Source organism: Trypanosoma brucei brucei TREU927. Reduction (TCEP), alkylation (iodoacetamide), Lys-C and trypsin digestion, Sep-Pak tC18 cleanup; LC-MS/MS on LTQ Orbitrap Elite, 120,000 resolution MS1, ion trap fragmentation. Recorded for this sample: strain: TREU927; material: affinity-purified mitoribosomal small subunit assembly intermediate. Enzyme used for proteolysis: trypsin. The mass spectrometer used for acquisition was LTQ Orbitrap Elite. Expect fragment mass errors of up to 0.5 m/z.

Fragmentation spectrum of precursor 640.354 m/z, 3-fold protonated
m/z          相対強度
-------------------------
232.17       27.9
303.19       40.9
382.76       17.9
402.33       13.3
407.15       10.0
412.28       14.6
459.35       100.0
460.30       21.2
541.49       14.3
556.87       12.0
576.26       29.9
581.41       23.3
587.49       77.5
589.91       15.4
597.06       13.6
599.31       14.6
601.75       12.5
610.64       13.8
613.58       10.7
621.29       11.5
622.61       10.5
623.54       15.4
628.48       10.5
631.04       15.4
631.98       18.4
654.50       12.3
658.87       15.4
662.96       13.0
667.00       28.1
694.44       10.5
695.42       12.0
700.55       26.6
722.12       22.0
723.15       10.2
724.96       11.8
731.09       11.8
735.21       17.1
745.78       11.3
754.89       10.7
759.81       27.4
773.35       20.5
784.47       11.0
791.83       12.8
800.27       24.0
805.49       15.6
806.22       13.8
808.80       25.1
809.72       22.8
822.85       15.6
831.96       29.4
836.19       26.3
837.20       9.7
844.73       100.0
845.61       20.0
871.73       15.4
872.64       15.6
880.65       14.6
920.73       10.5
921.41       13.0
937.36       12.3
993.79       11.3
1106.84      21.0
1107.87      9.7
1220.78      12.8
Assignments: 232.17 y2 | 303.19 y3 | 402.33 y4 | 459.35 y5 | 587.49 y6 | 700.55 y7 | 556.87 y11²⁺ | 613.58 y12²⁺ | 754.89 y15²⁺ | 412.28 b3 | 694.44 b6 | 920.73 b8 | 1106.84 b10 | 610.64 b11²⁺ | 667.00 b12²⁺ | 731.09 b13²⁺ | 759.81 b14²⁺ | 844.73 b16²⁺ | 722.12 b13-H2O²⁺ | 800.27 b15-H2O²⁺ | 460.30 y5 13C | 1107.87 b10 13C
Putative IDs:
#1 FYTPANLLGELLQGVAGR (confidence 99%)
Chemical formula: C88H139N23O25 | Explained intensity: 49% | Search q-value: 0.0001 | Protein match: Uncharacterized protein (Tb07.33N13.330, Q582L8) | Protein positions: 1000-1017 | Neutral mass: 1918.040 Da